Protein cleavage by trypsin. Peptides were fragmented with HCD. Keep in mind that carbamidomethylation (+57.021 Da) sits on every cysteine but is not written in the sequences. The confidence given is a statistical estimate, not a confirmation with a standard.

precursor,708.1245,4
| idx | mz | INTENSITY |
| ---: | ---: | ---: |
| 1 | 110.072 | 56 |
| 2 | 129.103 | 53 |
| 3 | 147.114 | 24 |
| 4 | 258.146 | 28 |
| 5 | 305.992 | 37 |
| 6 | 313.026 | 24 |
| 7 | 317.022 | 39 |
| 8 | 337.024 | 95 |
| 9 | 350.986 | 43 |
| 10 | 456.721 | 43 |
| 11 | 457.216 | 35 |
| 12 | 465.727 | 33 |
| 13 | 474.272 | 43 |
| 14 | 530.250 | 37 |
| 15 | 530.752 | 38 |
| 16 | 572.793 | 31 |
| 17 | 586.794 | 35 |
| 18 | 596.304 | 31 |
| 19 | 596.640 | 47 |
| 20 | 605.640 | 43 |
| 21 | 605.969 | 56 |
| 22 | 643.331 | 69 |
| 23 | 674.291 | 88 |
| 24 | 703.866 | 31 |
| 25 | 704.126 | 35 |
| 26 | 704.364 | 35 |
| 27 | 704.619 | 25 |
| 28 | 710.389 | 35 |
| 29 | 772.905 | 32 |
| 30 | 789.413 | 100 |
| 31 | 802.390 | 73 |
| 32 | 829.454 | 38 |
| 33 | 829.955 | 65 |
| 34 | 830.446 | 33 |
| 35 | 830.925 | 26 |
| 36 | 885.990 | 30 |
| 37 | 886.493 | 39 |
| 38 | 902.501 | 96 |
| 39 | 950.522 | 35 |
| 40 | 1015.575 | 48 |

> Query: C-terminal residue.
K, that is, lysine.

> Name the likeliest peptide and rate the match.
SREWDKQEILYQTHLISLDAQQK, 99%

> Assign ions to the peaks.
789.413 y7; 902.501 y8; 674.291 b5; 802.390 b6; 643.331 b10(2+); 829.955 y14(2+) M+1; 110.072 Imm-H; 129.103 y1-18; 1015.575 y9; 605.640 b14(3+); 456.721 b7-18(2+); 474.272 y4; 886.493 y15(2+) M+1; 829.454 y14(2+); 530.752 b8(2+) M+1; 530.250 b8(2+); 457.216 b7-17(2+); 950.522 y16(2+); 586.794 b9(2+); 465.727 b7(2+); 772.905 y13(2+); 703.866 prec-17(4+); 885.990 y15(2+); 258.146 y2-17; 147.114 y1

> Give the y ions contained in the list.
y1, y4, y7, y8, y9, y13, y14, y15 and y16.

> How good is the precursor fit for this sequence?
+8.2 ppm, based on a calculated m/z of 708.1187.